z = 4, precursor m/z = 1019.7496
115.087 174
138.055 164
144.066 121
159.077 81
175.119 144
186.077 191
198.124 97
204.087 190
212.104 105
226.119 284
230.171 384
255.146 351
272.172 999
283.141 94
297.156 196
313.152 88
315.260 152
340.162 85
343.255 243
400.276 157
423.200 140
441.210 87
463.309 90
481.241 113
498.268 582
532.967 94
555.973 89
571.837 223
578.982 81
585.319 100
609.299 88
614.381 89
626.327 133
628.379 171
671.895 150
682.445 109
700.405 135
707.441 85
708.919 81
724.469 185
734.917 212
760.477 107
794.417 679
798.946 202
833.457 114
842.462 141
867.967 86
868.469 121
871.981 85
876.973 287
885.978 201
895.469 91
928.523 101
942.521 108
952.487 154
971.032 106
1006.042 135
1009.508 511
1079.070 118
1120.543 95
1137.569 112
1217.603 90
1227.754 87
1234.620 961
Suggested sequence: (+229.16)-LGPARPPSHLSGS(+79.97)QSSLGSEAGTGATEPQGGTPAQPEPR (0.90); else (+229.16)-LGPARPPSHLSGSQS(+79.97)SLGSEAGTGATEPQGGTPAQPEPR (0.05)
Modifications: a TMT 6/10/11-plex tag on the N-terminus and phosphorylation on S13 | Elemental formula: C165[13C]4H273N51[15N]O63P | Theoretical neutral mass: 4074.9599 Da | Mass error: +2.3 ppm | Bonds covered: 17 of 38 | Protein match: Rab effector Noc2 (Rph3al, Q768S4) | Position in protein: 251-289 | Taxon: Mus musculus | Observed mass: 4074.969 Da | Order not shown by the fragments: P3-R5, P6-H9, S13-E27, P33-A34, P36-E37
Marked peaks (top candidate): [(159.08, "int. GT"), (175.12, "y1"), (198.12, "int. PQ-CO"), (226.12, "int. PQ"), (230.17, "cleaved tag"), (255.15, "y2-NH3"), (272.17, "y2"), (283.14, "int. PQG"), (297.16, "int. PAQ"), (313.15, "int. GGTP"), (315.26, "a1"), (340.16, "int. PQGG"), (343.26, "b1"), (400.28, "b2"), (441.21, "int. PQGGT"), (481.24, "y4-NH3"), (498.27, "y4"), (571.84, "b9(2+)"), (609.30, "y5-NH3"), (626.33, "y5"), (628.38, "b10(2+)"), (671.90, "b11(2+)"), (700.41, "b12(2+)"), (707.44, "b5-NH3"), (724.47, "b5"), (734.92, "b13-H3PO4(2+)"), (794.42, "y7"), (798.95, "b14-H3PO4(2+)"), (842.46, "b15-H3PO4(2+)"), (885.98, "b16-H3PO4(2+)"), (895.47, "y8"), (942.52, "b17-H3PO4(2+)"), (952.49, "y9"), (971.03, "b18-H3PO4(2+)"), (1009.51, "y10"), (1079.07, "b20-H3PO4(2+)"), (1120.54, "y11-NH3"), (1137.57, "y11"), (1217.60, "y12-NH3"), (1234.62, "y12")]

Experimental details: Taxonomy: Mus musculus. Conditions of this sample: strain: C57BL/6J; material: pancreatic islets.